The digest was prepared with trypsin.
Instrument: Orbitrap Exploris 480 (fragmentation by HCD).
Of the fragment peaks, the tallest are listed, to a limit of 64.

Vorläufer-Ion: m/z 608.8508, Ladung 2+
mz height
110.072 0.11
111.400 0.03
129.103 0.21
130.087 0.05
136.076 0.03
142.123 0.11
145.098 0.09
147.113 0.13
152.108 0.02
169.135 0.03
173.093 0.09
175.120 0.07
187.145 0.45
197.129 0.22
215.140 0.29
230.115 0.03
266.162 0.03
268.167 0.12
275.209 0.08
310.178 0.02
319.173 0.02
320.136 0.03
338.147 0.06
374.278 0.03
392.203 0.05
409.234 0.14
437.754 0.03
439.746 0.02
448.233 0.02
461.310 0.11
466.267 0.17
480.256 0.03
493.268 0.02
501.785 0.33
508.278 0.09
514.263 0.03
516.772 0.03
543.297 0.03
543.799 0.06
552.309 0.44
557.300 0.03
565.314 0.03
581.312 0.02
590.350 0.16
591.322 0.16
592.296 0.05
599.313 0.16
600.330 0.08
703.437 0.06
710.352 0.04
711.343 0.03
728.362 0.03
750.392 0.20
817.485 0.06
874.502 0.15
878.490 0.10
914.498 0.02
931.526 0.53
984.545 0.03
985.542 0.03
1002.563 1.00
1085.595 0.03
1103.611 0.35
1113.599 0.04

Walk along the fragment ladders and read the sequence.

The neutral mass of the precursor (m/z 608.8508, 2+) is 1215.687 Da.

y series (read from the C-terminus; start 19.018, water plus a proton):
y1 147.113: +128.095 = K
y2 275.209: +128.096 = K
y3 374.278: +99.069 = V
y4 461.310: +87.032 = S
y5 590.350: +129.040 = E
y6 703.437: +113.087 = L/I
y7 817.485: +114.048 = N
y8 874.502: +57.017 = G
y9 931.526: +57.024 = G
y10 1002.563: +71.037 = A
y11 1103.611: +101.048 = T
From the final y ion to the full peptide (MH+): 113.08 = L/I

For the b series, read from the N-terminus and start from a proton (1.007):
b2 215.140: +214.133 = possibly L/I + T (order not shown)
b ion 514.263: +299.123 = residues not identified by this step

ITAGGNIESVKK matches; calculated mass 1215.682 Da. The masses do not tell L from I, so that choice is not read from the ladders.

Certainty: 99%
Explained peaks:
1002.56	y10
931.53	y9
187.15	a2
552.31	y11++
1103.61	y11
501.79	y10++
215.14	b2
197.13	b2-H2O
129.10	y1-H2O
466.27	y9++
590.35	y5
874.50	y8
147.11	y1
268.17	b3-H2O
461.31	y4
173.09	int(TA)
145.10	int(TA-CO)
275.21	y2
543.80	y11-NH3++
817.49	y7
703.44	y6
130.09	y1-NH3
437.75	y8++
374.28	y3
514.26	b6
1085.60	y11-H2O
985.54	y10-NH3
984.55	y10-H2O
230.12	int(TAG)
914.50	y9-NH3
493.27	y10-NH3++